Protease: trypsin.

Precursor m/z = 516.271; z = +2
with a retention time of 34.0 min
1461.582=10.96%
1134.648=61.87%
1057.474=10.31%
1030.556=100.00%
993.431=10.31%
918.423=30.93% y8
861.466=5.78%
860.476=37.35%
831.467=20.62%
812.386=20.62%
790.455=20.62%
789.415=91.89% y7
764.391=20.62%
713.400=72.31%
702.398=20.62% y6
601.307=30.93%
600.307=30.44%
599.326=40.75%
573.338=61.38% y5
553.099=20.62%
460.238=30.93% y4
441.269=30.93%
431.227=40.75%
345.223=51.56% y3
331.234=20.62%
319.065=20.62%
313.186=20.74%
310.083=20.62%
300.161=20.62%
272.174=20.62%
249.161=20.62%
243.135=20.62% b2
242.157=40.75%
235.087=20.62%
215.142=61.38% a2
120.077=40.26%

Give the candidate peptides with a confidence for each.
LESELDGLR
Conf.: near certain

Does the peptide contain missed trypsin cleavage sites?
No missed cleavages.

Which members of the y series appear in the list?
y3, y4, y5, y6, y7 and y8.

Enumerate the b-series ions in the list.
b2.

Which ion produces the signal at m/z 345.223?
Assignment for m/z 345.223: y3, i.e. the last 3 residues (GLR), charge 1+.